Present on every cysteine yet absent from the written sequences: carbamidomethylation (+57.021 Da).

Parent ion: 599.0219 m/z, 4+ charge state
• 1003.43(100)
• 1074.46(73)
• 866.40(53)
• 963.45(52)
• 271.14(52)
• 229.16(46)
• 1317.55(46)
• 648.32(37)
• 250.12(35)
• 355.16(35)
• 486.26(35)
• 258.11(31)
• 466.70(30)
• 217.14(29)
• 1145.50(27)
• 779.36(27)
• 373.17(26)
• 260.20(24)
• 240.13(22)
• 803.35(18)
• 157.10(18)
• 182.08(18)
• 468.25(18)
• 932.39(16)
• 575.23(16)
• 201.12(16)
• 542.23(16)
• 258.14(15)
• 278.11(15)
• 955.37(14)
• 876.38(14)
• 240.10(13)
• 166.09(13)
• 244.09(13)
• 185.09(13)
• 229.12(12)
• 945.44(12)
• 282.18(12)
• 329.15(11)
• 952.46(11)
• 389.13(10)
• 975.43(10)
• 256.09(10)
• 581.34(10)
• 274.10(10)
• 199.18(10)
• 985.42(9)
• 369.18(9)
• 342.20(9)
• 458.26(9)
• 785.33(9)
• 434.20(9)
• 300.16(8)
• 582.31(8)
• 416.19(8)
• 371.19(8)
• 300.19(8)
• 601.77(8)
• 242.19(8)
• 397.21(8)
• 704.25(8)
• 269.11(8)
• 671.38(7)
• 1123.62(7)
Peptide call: GDQHHLDEAAAGDIPSMSADDLK - 99%
Mods: none
Bonds covered: 13 of 22
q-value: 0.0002
Measured neutral mass: 2392.058 Da
Order not fixed by the main ion series: G1-H5, L6-D7, S18-D21, L22-K23
Matched peaks: [(157.10, "internal PS-28"), (185.09, "internal PS"), (201.12, "internal LD-28"), (229.12, "internal LD"), (242.19, "y2-18"), (244.09, "internal DQ"), (256.09, "internal SAD-18"), (260.20, "y2"), (271.14, "internal AAAG"), (274.10, "internal SAD"), (389.13, "internal SADD"), (466.70, "b8^2+"), (575.23, "b5"), (601.77, "b12^2+"), (648.32, "y6"), (779.36, "y7"), (785.33, "b7-18"), (803.35, "b7"), (866.40, "y8"), (932.39, "b8"), (945.44, "y9-18"), (963.45, "y9"), (975.43, "a9"), (985.42, "b9-18"), (1003.43, "b9"), (1074.46, "b10"), (1145.50, "b11"), (1317.55, "b13")]

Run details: The sample was obtained from Caenorhabditis elegans. Experimental condition: strain: syp-4::ha(ie29); gfp::cosa-1(meIs8); genotype: HA-tagged SYP-4, GFP-tagged COSA-1; material: meiotic nuclei from germline; time: young adult (48 hours after L1); medium: peptone-enriched nematode growth medium with E. coli OP50; treatment: bait: anti-HA antibody (SYP-4::HA); extract: anti-HA immunoprecipitation, in-gel digestion. Protein digestion was performed with chymotrypsin.